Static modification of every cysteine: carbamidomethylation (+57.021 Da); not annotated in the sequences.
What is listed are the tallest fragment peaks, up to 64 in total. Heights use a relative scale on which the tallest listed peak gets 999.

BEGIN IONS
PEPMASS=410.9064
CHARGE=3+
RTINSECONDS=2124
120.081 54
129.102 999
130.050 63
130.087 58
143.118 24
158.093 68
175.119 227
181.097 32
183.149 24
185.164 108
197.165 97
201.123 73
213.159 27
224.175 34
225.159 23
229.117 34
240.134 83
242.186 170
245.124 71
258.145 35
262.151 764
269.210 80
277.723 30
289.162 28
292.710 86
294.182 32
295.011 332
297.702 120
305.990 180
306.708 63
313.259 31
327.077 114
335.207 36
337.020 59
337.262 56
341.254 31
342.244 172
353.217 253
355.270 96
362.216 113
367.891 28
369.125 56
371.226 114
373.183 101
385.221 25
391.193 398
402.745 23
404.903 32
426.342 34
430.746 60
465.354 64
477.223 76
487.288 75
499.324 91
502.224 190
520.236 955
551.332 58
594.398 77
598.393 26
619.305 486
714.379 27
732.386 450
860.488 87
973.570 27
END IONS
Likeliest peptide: (ac)-SLKKLVEESR (prob. 60%); or (ac)-SKLKLVEESR (prob. 40%)
These differ by one swap of neighbours.
Measured neutral mass: 1229.697 Da
Assigned peaks (best match):
- 520.24: y4
- 262.15: y2
- 619.31: y5
- 732.39: y6
- 391.19: y3
- 353.22: b3-H2O
- 175.12: y1
- 502.22: y4-H2O
- 242.19: LK internal
- 297.70: b5-H2O^2+
- 371.23: b3
- 185.16: LV-CO internal
- 373.18: y3-H2O
- 499.32: b4
- 860.49: y7
- 594.40: b5-H2O
- 201.12: VE-CO internal
- 245.12: y2-NH3
- 158.09: y1-NH3
- 130.05: b1
- 306.71: b5^2+
- 430.75: y7^2+
- 551.33: y9^2+
- 229.12: VE internal
- 404.90: precursor-H2O^3+
- 341.25: KLV internal
- 367.89: y9^3+
- 714.38: y6-H2O
- 213.16: LV internal

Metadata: The sample analysed here came from Homo sapiens. Protease for the digest: trypsin. The spectra were recorded with HCD fragmentation.